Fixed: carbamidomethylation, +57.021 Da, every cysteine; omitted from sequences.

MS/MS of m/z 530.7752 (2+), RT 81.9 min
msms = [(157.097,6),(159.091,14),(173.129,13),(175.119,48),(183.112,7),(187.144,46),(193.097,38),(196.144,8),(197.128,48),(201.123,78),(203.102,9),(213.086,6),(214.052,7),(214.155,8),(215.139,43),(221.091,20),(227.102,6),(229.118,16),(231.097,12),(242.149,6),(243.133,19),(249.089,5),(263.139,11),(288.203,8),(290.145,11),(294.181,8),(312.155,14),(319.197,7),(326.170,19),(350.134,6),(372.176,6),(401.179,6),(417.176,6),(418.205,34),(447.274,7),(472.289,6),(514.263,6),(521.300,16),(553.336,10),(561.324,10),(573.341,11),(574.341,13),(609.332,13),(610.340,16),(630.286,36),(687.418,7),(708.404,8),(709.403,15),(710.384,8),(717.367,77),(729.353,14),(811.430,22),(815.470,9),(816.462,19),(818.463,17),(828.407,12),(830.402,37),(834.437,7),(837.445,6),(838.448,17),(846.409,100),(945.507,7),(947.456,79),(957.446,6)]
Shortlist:
- ITEWLQDR - 99%
Modified residues: none | Elemental formula: C47H73N13O15 | Mass error: +0.9 ppm | Matched intensity: 48% | Cleavages seen: 6 of 7 | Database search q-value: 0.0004 | Precursor neutral mass: 1059.536 Da | Order not fixed by the main ion series: W4-L5
Peak identities: 846.409 -> y6, 947.456 -> y7, 717.367 -> y5, 197.128 -> b2-H2O, 175.119 -> y1, 187.144 -> a2, 215.139 -> b2, 418.205 -> y3, 326.170 -> b3-H2O, 159.091 -> imm(W), 231.097 -> int. TE, 290.145 -> y2, 203.102 -> int. TE-CO, 214.155 -> int. LQ-CO, 213.086 -> int. TE-H2O, 401.179 -> y3-NH3, 242.149 -> int. LQ, 514.263 -> y4-NH3, 417.176 -> int. TEW

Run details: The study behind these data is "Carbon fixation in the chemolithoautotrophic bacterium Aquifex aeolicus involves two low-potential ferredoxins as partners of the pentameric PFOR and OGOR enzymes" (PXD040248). Sampled organism(s): Aquifex aeolicus. Conditions of this sample: strain: VF5; material: cells; medium: SME mineral medium with thiosulfate under H2/CO2; time: late exponential phase; extract: total protein extract (5% SDS), S-Trap digestion. Digest: trypsin. These are HCD spectra acquired on Q Exactive.